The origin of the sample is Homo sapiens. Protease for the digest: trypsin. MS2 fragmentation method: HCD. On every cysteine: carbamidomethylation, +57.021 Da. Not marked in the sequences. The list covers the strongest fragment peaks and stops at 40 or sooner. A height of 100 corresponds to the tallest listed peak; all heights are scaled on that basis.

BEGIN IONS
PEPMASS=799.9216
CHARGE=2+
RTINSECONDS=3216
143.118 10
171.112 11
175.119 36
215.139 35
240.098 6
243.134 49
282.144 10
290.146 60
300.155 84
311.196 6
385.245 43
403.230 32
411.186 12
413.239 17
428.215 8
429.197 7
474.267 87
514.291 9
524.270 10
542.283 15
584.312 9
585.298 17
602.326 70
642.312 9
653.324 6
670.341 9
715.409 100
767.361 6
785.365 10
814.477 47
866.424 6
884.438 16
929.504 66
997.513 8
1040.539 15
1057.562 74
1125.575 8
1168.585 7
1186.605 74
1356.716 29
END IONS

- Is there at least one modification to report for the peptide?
  Yes, as follows: deamidation on Q2.

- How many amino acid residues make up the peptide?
  14 residues in total.

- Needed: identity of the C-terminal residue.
  R, that is, arginine.

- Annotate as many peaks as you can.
  175.119: y1 | 290.146: y2 | 403.230: y3 | 474.267: y4 | 602.326: y5 | 715.409: y6 | 814.477: y7 | 929.504: y8 | 1057.562: y9 | 1186.605: y10 | 1356.716: y12 | 243.134: b2 | 300.155: b3 | 413.239: b4 | 542.283: b5 | 670.341: b6 | 785.365: b7 | 884.438: b8 | 997.513: b9 | 1125.575: b10 | 584.312: y5-H2O | 585.298: y5-NH3 | 1040.539: y9-NH3 | 1168.585: y10-H2O | 282.144: b3-H2O | 524.270: b5-H2O | 767.361: b7-H2O | 866.424: b8-H2O | 215.139: a2 | 385.245: a4 | 143.118: internal GL-CO | 171.112: internal GL | 428.215: internal GLEQ | 429.197: internal Q[Deamidated]GLE

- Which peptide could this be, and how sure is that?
  LQ[Deamidated]GLEQDVLQAIDR
How sure: near certain
Other possibilities: none